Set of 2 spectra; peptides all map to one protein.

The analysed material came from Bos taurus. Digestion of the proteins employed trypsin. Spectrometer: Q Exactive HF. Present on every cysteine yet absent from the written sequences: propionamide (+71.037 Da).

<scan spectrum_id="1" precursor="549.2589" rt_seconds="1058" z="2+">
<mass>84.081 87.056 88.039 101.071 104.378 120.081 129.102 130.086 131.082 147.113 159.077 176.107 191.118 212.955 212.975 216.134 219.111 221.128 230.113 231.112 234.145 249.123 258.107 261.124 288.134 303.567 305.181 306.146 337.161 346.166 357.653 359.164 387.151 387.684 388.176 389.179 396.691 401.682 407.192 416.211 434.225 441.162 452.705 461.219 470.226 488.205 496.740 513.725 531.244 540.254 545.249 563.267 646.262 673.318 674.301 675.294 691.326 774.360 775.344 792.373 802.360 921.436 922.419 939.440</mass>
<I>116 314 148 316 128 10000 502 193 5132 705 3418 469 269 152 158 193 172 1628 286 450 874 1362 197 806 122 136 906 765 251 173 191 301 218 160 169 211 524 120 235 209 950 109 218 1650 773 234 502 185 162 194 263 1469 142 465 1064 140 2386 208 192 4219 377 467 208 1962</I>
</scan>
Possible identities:
1. SAFTQEEASK - confident, 99%
Peak labels:
147.113: y1 +K
234.145: y2 +S
305.181: y3 +A
434.225: y4 +E
563.267: y5 +E
691.326: y6 +Q
346.166: y6++
792.373: y7 +T
396.691: y7++
939.440: y8 +F
470.226: y8++
159.077: b2 +SA
306.146: b3 +F
407.192: b4 +T
129.102: y1-H2O
130.086: y1-NH3
216.134: y2-H2O
416.211: y4-H2O
673.318: y6-H2O
674.301: y6-NH3
337.161: y6-H2O++
774.360: y7-H2O
775.344: y7-NH3
387.684: y7-H2O++
388.176: y7-NH3++
921.436: y8-H2O
922.419: y8-NH3
461.219: y8-H2O++
496.740: y9-H2O++
288.134: b3-H2O
389.179: b4-H2O
131.082: a2
540.254: precursor-H2O++
191.118: internal AF-CO
219.111: internal AF
221.128: internal FT-CO
230.113: internal TQ
231.112: internal FT-H2O
249.123: internal FT
258.107: internal QE
387.151: internal QEE
84.081: Imm-K-NH3
101.071: Imm-Q
120.081: Imm-F

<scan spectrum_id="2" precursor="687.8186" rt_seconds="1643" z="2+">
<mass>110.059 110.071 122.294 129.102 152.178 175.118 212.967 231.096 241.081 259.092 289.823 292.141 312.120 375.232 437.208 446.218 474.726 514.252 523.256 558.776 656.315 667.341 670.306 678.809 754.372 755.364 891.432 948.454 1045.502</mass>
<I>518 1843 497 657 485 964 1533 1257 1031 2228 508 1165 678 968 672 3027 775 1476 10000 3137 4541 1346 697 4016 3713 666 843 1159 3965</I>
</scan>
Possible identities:
1. EEAPGHSYESLR - confident, 99%
Peak labels:
175.118: y1 +R
375.232: y3 +SL
667.341: y5 +YE
754.372: y6 +S
891.432: y7 +H
446.218: y7++
948.454: y8 +G
474.726: y8++
1045.502: y9 +P
523.256: y9++
558.776: y10++ +A
259.092: b2 +EE
437.208: y7-H2O++
514.252: y9-H2O++
241.081: b2-H2O
312.120: b3-H2O
231.096: a2
678.809: precursor-H2O++
292.141: internal PGH
110.071: Imm-H

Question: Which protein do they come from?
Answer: Delta(3,5)-Delta(2,4)-dienoyl-CoA isomerase, mitochondrial (ECH1, A0A3Q1LZE5).

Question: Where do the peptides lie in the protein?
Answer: SAFTQEEASK (99-108), EEAPGHSYESLR (112-123).

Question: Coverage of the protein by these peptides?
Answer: covered=22; length=392 residues; coverage=6%